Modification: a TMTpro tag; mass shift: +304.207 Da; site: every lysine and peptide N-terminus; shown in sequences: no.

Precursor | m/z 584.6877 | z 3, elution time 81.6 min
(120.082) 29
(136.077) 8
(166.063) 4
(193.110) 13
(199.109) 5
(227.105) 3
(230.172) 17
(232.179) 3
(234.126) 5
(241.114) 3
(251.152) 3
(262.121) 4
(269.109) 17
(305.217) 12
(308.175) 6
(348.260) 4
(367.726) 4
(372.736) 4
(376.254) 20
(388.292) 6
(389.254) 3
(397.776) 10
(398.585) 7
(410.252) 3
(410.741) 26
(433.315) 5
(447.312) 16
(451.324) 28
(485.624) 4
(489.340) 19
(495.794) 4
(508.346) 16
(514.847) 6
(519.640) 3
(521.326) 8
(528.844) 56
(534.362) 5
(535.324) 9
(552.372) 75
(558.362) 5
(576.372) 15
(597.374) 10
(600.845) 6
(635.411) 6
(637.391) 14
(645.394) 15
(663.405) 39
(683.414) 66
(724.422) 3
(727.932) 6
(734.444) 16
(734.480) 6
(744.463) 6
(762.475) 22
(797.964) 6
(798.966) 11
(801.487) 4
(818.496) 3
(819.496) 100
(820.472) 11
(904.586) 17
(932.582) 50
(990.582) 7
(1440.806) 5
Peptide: ALSSVGLHMTK
How sure: 0.99
PTMs: only the fixed ones
Elemental formula: C65[13C]14H136N16[15N]4O21S
Calculated mass: 1751.0261 Da
Share of listed intensity explained: 66%
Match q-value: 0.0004
Source protein: Spliceosome associated factor 3, U4/U6 recycling protein (Sart3, Q9JLI8)
Location: 214-224
Stretches of unproven order: none
What each peak is: 241.114 is int. HM-CO, 251.152 is int. LH, 269.109 is int. HM, 305.217 is cleaved tag, 308.175 is int. GLH, 348.260 is a1, 376.254 is b1, 410.741 is y4²⁺, 433.315 is y1-H2O, 451.324 is y1, 489.340 is b2, 495.794 is y6²⁺, 534.362 is y2-H2O, 535.324 is b8²⁺, 552.372 is y2, 558.362 is b3-H2O, 576.372 is b3, 600.845 is b9²⁺, 635.411 is a4, 645.394 is b4-H2O, 663.405 is b4, 683.414 is y3, 734.480 is a5, 744.463 is b5-H2O, 762.475 is b5, 801.487 is b6-H2O, 819.496 is b6, 820.472 is y4, 904.586 is a7, 932.582 is b7, 990.582 is y6

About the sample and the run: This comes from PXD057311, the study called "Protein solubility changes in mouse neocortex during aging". Derived from Mus musculus. The study examines how protein solubility changes in mouse neocortex during aging, profiling the insoluble proteome (insolubilome) as a readout of proteostasis. Neocortex tissue fractions from mice of different ages were labelled with 18-plex TMT, pooled and fractionated, so every run contains all conditions. Neocortex tissue fractions run on short gels, in-gel trypsin digestion, TMT 18-plex labelling, pooling, basic pH reverse phase fractionation, nano C18 LC-MS/MS (90 min gradient) in data-dependent HCD mode on an Orbitrap. Sample details: run type: fraction series; material: neocortex; fraction: basic pH fraction 30. Digested with trypsin. Fragmentation by HCD; spectra measured on Orbitrap Exploris 480.